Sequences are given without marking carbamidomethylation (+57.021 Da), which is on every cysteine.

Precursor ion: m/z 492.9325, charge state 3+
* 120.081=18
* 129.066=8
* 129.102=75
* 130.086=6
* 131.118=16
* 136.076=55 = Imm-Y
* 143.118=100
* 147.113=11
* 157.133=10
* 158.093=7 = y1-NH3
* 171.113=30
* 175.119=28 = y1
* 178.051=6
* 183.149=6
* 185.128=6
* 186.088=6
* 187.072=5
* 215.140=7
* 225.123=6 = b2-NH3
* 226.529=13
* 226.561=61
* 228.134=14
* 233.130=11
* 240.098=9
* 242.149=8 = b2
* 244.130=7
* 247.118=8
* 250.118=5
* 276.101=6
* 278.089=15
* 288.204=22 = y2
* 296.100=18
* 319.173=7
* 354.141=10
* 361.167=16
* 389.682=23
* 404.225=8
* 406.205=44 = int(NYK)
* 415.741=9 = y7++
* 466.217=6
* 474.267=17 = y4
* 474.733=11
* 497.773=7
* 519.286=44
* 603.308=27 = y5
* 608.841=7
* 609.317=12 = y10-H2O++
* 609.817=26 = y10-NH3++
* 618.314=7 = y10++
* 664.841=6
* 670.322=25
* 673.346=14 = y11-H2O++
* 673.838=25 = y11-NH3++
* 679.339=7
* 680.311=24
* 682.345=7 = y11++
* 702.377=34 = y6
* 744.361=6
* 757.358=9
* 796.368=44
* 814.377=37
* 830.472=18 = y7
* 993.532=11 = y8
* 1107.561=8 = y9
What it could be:
- IQQNYKVEGELR	0.99
Elemental formula: C64H105N19O21 | Mass error: +1.6 ppm | Backbone bonds with an ion: 10 of 11 | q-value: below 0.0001 | Source protein: Small ribosomal subunit protein uS13 (rpsM, H9UD72) | Organism: Fervidobacterium pennivorans | Precursor neutral mass: 1475.776 Da | Peptide ends: one end was not made by the enzyme

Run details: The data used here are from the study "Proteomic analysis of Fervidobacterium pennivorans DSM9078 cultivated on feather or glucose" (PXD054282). Species: Fervidobacterium pennivorans DSM 9078. Sample details: strain: DSM 9078; genome: CP003260. Cleaved with trypsin. Data were collected on Orbitrap Exploris 480.